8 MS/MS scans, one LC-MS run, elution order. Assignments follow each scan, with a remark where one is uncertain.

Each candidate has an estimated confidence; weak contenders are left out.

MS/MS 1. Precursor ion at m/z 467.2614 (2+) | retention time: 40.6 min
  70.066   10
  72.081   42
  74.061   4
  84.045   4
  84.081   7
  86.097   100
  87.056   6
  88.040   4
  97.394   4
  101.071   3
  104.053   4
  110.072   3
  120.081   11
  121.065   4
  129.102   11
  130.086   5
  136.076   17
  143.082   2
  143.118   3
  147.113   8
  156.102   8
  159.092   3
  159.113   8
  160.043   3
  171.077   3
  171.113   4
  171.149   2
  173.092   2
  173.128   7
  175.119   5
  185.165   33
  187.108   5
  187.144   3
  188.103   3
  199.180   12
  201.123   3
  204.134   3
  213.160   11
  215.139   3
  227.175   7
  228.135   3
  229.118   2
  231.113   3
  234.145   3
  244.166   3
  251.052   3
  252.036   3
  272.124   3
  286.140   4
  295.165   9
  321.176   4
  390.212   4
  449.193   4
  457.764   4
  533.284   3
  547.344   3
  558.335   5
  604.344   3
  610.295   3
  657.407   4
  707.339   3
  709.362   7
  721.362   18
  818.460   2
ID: unknown
Precursor neutral mass: 932.508 Da

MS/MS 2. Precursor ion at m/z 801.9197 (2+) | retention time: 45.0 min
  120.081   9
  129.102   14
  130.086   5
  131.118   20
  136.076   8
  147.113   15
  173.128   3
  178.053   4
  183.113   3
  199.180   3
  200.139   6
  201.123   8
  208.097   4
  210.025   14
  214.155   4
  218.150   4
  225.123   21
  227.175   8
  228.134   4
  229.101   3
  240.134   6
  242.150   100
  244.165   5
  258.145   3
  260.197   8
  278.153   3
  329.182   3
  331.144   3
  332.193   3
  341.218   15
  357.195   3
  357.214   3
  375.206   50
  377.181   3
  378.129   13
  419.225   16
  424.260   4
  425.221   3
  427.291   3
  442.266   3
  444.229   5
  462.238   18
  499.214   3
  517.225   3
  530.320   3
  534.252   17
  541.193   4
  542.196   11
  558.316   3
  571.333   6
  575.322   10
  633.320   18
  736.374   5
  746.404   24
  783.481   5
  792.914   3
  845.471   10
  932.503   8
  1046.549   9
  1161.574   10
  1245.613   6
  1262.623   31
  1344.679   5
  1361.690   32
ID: EKVELDSDEPVTIK as its M+1 isotope
Assignment confidence: 0.40
Other contenders: another sequence or form (0.60)
Precursor neutral mass: 1601.825 Da (M+1 peak)
Interpreted peaks: 147.113 is y1 +K | 260.197 is y2 +I | 1245.613 is y11 | 1344.679 is y12 +V | 258.145 is b2 +EK | 357.214 is b3 +V | 129.102 is y1-H2O | 130.086 is y1-NH3 | 240.134 is b2-H2O | 792.914 is parent-NH3²⁺

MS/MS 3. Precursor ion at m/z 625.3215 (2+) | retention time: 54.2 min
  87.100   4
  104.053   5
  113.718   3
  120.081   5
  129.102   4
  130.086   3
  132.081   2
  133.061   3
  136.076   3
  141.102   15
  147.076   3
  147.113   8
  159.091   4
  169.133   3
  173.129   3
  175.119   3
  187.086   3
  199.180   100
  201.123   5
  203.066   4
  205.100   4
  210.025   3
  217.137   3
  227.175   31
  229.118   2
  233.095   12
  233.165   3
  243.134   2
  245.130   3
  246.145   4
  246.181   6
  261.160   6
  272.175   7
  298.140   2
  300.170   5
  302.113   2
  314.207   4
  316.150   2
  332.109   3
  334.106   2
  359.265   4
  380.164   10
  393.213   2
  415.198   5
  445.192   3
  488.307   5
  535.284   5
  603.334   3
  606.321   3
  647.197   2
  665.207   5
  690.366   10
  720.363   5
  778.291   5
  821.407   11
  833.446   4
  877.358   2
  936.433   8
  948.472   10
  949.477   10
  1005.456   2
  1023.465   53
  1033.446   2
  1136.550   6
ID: LLSDMSDEIVK
Assignment confidence: 0.99
Calculated monoisotopic mass: 1248.6272 Da; Precursor neutral mass: 1248.628 Da; Peptide ends: one end was not made by the enzyme; Order taken from the database: none
Interpreted peaks: 147.113 is y1 +K | 246.181 is y2 +V | 359.265 is y3 +I | 488.307 is y4 +E | 603.334 is y5 +D | 690.366 is y6 +S | 821.407 is y7 +M | 936.433 is y8 +D | 1023.465 is y9 +S | 1136.550 is y10 +L | 227.175 is b2 +LL | 314.207 is b3 +S | 129.102 is y1-H2O | 130.086 is y1-NH3 | 1005.456 is y9-H2O | 199.180 is a2 | 173.129 is internal LS-CO | 201.123 is internal LS | 203.066 is internal SD | 243.134 is internal EI | 298.140 is internal LSD-H2O | 316.150 is internal LSD | 332.109 is internal SDE | 334.106 is internal SDM | 445.192 is internal SDEI | 104.053 is Imm-M

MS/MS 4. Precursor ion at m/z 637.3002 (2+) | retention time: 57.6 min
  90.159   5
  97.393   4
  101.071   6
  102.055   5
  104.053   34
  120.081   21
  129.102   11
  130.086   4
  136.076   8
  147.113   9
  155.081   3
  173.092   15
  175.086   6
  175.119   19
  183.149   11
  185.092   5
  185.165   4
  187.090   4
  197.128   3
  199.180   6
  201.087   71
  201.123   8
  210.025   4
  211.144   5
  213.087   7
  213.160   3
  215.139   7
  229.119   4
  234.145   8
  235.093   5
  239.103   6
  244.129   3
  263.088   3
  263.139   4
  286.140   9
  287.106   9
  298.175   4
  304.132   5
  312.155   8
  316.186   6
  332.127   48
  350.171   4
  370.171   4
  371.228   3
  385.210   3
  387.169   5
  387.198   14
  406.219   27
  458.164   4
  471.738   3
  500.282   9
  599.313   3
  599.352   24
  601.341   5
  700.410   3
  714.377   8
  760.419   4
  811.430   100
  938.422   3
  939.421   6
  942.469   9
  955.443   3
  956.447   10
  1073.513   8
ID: AEMMPDVLPDR
Assignment confidence: 0.75
Other contenders: another sequence or form (0.25)
Precursor neutral mass: 1272.586 Da
Interpreted peaks: 175.119 is y1 +R | 387.198 is y3 +PD | 500.282 is y4 +L | 599.352 is y5 +V | 714.377 is y6 +D | 811.430 is y7 +P | 406.219 is y7²⁺ | 942.469 is y8 +M | 471.738 is y8²⁺ | 1073.513 is y9 +M | 201.087 is b2 +AE | 332.127 is b3 +M | 370.171 is y3-NH3 | 173.092 is a2 | 304.132 is a3 | 183.149 is internal LP-CO | 185.092 is internal PD-CO | 185.165 is internal VL-CO | 211.144 is internal LP | 213.087 is internal PD | 213.160 is internal VL | 235.093 is internal MM-CO | 263.088 is internal MM | 312.155 is internal PDV | 102.055 is Imm-E | 104.053 is Imm-M

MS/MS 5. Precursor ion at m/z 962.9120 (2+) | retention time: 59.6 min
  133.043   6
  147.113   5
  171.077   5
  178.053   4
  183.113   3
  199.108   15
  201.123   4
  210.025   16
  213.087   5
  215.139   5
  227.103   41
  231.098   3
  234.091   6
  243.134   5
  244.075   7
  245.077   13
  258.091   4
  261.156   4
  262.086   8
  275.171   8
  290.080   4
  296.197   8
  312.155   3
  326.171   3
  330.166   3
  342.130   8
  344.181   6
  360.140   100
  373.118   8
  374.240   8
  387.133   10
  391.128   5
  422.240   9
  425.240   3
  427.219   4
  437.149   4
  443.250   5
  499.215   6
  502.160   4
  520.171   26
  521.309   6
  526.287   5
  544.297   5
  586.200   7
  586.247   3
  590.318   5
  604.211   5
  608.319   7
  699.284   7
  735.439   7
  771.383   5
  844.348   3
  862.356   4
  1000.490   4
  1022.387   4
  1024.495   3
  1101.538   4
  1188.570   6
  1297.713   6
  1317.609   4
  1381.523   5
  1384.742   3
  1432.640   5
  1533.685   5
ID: C(+57.02)TETDESTTQYWFGAK as its M+1 isotope
Assignment confidence: 0.99
Calculated monoisotopic mass: 1922.7993 Da; Precursor neutral mass: 1923.809 Da (M+1 peak); Order taken from the database: C1-T2, T9-Q10, G14-A15
Interpreted peaks: 147.113 is y1 +K | 275.171 is y3 +GA | 422.240 is y4 +F | 608.319 is y5 +W | 771.383 is y6 +Y | 1000.490 is y8 +TQ | 1101.538 is y9 +T | 1188.570 is y10 +S | 1317.609 is y11 +E | 1432.640 is y12 +D | 1533.685 is y13 +T | 262.086 is b2 +C(+57.02)T | 391.128 is b3 +E | 201.123 is y2-NH3 | 244.075 is b2-H2O | 373.118 is b3-H2O | 133.043 is a1 | 234.091 is a2

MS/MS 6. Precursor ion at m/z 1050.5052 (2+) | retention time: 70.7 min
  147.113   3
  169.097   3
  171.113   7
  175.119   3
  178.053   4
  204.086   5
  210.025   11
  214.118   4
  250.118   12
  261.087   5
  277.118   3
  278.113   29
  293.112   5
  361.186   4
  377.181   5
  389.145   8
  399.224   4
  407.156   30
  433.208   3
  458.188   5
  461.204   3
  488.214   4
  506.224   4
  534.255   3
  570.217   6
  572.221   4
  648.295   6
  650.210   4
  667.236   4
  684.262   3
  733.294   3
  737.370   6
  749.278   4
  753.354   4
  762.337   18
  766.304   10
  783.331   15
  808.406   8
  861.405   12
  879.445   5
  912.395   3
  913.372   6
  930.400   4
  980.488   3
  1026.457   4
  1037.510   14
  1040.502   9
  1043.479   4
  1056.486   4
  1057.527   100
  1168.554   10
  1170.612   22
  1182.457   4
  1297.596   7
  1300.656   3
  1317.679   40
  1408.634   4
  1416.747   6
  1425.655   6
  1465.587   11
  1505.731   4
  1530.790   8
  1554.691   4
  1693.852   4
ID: NYEYNVFLPVVNNNN(+0.98)ASK
Assignment confidence: 0.45
Other contenders: NYEYNVFLPVVNNN(+0.98)NASK (0.45); NYEYNVFLPVVNN(+0.98)NNASK (0.05)
Precursor neutral mass: 2098.996 Da
Interpreted peaks (best match): 147.113 is y1 +K | 534.255 is y5 | 648.295 is y6 +N | 762.337 is y7 +N | 861.405 is y8 +V | 1057.527 is y10 +PV | 1170.612 is y11 +L | 1317.679 is y12 +F | 1416.747 is y13 +V | 1530.790 is y14 +N | 1693.852 is y15 +Y | 278.113 is b2 +NY | 407.156 is b3 +E | 570.217 is b4 +Y | 684.262 is b5 +N | 783.331 is b6 +V | 930.400 is b7 +F | 1043.479 is b8 +L | 1040.502 is y10-NH3 | 1300.656 is y12-NH3 | 261.087 is b2-NH3 | 389.145 is b3-H2O | 667.236 is b5-NH3 | 766.304 is b6-NH3 | 912.395 is b7-H2O | 913.372 is b7-NH3 | 1026.457 is b8-NH3 | 250.118 is a2 | 214.118 is internal NV | 293.112 is internal YE | 361.186 is internal NVF | 377.181 is internal YNV | 506.224 is internal EYNV

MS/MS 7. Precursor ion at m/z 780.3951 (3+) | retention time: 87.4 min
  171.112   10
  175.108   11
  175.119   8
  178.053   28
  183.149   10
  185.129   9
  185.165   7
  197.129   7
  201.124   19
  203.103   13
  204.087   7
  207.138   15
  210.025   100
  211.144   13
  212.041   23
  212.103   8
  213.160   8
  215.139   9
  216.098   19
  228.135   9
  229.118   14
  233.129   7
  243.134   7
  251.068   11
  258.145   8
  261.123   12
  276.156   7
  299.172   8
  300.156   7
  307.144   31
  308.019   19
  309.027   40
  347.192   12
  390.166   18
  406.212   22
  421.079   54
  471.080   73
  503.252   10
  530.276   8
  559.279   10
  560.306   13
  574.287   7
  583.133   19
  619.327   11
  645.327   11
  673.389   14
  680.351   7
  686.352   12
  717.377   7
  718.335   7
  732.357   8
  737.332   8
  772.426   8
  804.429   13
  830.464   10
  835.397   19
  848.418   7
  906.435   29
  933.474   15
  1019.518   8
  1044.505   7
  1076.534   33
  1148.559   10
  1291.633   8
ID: TTPYEIAASISQGLADNTVVC(+57.02)K as its M+1 isotope
Assignment confidence: 0.90
Calculated monoisotopic mass: 2337.1522 Da; Precursor neutral mass: 2338.163 Da (M+1 peak); Order taken from the database: Y4-I10, S11-Q12, D16-V19, C21-K22
Interpreted peaks: 307.144 is y2 +C(+57.02)K | 406.212 is y3 +V | 835.397 is y7 | 906.435 is y8 +A | 1019.518 is y9 +L | 1076.534 is y10 +G | 1291.633 is y12 +SQ | 203.103 is b2 +TT | 300.156 is b3 +P | 175.108 is a2

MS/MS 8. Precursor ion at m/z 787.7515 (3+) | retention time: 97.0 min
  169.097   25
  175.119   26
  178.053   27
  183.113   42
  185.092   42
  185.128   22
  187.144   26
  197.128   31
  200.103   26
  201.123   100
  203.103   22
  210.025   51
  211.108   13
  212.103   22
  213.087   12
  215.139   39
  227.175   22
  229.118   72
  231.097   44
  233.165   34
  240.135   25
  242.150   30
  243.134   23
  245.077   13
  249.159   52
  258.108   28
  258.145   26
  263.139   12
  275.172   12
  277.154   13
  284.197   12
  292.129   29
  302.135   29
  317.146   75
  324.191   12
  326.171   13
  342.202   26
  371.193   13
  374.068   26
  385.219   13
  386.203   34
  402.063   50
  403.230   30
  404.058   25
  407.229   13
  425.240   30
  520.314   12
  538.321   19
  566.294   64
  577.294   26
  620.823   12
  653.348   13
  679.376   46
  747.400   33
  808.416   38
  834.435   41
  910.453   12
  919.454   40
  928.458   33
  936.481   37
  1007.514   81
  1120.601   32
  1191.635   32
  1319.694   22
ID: EVLTLDEQIQALAQELYQQK as its M+1 isotope
Assignment confidence: 0.99
Calculated monoisotopic mass: 2359.2271 Da; Precursor neutral mass: 2360.233 Da (M+1 peak); Order taken from the database: E1-V2, T4-Q8, Q19-K20
Interpreted peaks: 275.172 is y2 +QK | 403.230 is y3 +Q | 566.294 is y4 +Y | 679.376 is y5 +L | 808.416 is y6 +E | 936.481 is y7 +Q | 1007.514 is y8 +A | 1120.601 is y9 +L | 1191.635 is y10 +A | 1319.694 is y11 +Q | 229.118 is b2 +EV | 342.202 is b3 +L | 928.458 is b8 | 258.145 is y2-NH3 | 385.219 is y3-H2O | 386.203 is y3-NH3 | 919.454 is y7-NH3 | 211.108 is b2-H2O | 324.191 is b3-H2O | 425.240 is b4-H2O | 538.321 is b5-H2O | 653.348 is b6-H2O | 910.453 is b8-H2O | 201.123 is a2 | 185.128 is internal AL | 187.144 is internal LT-CO | 197.128 is internal LT-H2O | 200.103 is internal QA | 215.139 is internal LT | 242.150 is internal QI | 243.134 is internal EL | 245.077 is internal DE | 249.159 is internal LY-CO | 258.108 is internal EQ | 277.154 is internal LY | 292.129 is internal YQ | 371.193 is internal EQI

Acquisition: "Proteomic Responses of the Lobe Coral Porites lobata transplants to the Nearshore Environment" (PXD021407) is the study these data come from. The analysed material came from Porites lobata. Proteins were cut into peptides with trypsin. Mass spectrometer Q Exactive, fragmentation HCD.